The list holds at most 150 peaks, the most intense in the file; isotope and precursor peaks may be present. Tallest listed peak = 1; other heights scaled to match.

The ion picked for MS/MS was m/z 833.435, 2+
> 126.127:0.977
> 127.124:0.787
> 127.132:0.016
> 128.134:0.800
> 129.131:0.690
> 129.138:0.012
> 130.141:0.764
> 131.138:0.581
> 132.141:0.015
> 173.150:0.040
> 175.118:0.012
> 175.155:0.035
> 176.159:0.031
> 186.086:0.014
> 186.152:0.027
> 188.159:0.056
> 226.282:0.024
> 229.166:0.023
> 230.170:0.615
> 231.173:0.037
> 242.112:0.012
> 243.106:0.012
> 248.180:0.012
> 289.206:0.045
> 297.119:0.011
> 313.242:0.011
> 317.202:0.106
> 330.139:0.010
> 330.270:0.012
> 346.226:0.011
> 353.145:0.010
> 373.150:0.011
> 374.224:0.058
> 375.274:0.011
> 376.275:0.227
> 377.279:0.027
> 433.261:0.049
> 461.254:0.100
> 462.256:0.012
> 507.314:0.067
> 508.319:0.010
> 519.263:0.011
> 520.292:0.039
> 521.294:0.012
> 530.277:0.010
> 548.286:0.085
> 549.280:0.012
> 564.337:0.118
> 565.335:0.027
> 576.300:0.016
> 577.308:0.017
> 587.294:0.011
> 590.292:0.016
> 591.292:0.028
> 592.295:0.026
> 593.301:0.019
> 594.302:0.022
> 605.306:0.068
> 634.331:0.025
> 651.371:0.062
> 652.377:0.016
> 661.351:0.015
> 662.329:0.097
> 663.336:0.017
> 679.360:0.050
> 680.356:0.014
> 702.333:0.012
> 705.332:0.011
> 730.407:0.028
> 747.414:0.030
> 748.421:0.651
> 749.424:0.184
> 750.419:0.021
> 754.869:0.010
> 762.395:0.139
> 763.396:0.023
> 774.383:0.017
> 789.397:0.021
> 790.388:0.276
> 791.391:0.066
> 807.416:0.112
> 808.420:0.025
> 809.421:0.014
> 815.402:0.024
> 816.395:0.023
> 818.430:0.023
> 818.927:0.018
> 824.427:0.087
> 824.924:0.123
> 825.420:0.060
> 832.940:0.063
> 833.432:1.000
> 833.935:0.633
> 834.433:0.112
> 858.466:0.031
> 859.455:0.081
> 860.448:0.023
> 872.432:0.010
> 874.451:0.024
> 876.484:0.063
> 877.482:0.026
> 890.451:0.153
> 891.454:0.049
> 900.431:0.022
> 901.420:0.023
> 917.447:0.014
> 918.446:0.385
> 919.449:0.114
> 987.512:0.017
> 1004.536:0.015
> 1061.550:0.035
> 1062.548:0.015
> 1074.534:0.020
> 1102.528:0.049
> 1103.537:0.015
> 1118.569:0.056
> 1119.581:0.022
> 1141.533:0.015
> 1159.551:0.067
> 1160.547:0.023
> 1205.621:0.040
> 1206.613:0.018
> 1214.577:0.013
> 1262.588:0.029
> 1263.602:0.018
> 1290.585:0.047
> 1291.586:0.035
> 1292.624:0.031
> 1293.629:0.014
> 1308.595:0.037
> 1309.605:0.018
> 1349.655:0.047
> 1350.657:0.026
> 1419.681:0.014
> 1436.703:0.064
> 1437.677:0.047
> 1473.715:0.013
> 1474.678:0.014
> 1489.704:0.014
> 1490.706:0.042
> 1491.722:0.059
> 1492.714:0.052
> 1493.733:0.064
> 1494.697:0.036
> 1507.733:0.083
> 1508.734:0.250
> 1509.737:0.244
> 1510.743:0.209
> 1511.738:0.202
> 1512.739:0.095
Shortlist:
1) (tmt)-SGSSGGQQPSGMK(tmt) 0.99
Modifications: a TMT 6/10/11-plex tag on the N-terminus and a TMT 6/10/11-plex tag on K13; Share of listed intensity explained: 81%; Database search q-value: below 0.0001; Protein: MICOS complex subunit MIC25 (CHCHD6, Q9BRQ6); Residues: 72-84; Species: Homo sapiens; Order not shown by the fragments: none
Peak identities:
* 126.13 = reporter
* 127.12 = reporter
* 127.13 = reporter
* 128.13 = reporter
* 129.13 = reporter
* 129.14 = reporter
* 130.14 = reporter
* 131.14 = reporter
* 132.14 = reporter isotope
* 186.09 = int GQ
* 230.17 = whole tag
* 231.17 = whole tag isotope
* 242.11 = int PSG
* 243.11 = int GGQ
* 289.21 = a1
* 317.20 = b1
* 330.14 = int SGGQ
* 346.23 = a2
* 373.15 = int PSGM
* 374.22 = b2
* 376.28 = y1
* 377.28 = y1 isotope
* 433.26 = a3
* 461.25 = b3
* 462.26 = b3 isotope
* 507.31 = y2
* 508.32 = y2 isotope
* 520.29 = a4
* 521.29 = a4 isotope
* 530.28 = b4-H2O
* 548.29 = b4
* 564.34 = y3
* 565.34 = y3 isotope
* 577.31 = a5
* 587.29 = b5-H2O
* 594.30 = y10-H2O 2+
* 605.31 = b5
* 634.33 = a6
* 651.37 = y4
* 652.38 = y4 isotope
* 662.33 = b6
* 663.34 = b6 isotope
* 730.41 = y5-H2O
* 748.42 = y5
* 749.42 = y5 isotope
* 762.40 = a7
* 763.40 = a7 isotope
* 790.39 = b7
* 791.39 = b7 isotope
* 824.43 = precursor-H2O 2+
* 824.92 = precursor-NH3 2+
* 825.42 = precursor-NH3 2+ isotope
* 833.43 = precursor 2+
* 833.94 = precursor 2+ isotope
* 834.43 = precursor 2+ 2nd isotope
* 858.47 = y6-H2O
* 859.46 = y6-NH3
* 876.48 = y6
* 877.48 = y6 isotope
* 890.45 = a8
* 891.45 = a8 isotope
* 900.43 = b8-H2O
* 901.42 = b8-NH3
* 918.45 = b8
* 919.45 = b8 isotope
* 987.51 = y7-NH3
* 1004.54 = y7
* 1061.55 = y8
* 1062.55 = y8 isotope
* 1074.53 = a10
* 1102.53 = b10
* 1103.54 = b10 isotope
* 1118.57 = y9
* 1119.58 = y9 isotope
* 1141.53 = b11-H2O
* 1159.55 = b11
* 1160.55 = b11 isotope
* 1205.62 = y10
* 1262.59 = a12
* 1263.60 = a12 isotope
* 1290.59 = b12
* 1291.59 = b12 isotope
* 1349.66 = y12
* 1350.66 = y12 isotope

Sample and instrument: The specimen is from Homo sapiens. Conditions of this sample: strain: SaOS-2; material: osteosarcoma cells; tmt mix: MST4 overexpression and empty vector control, three replicates each. Protease used: trypsin. Instrument = Orbitrap Fusion; fragmentation = HCD.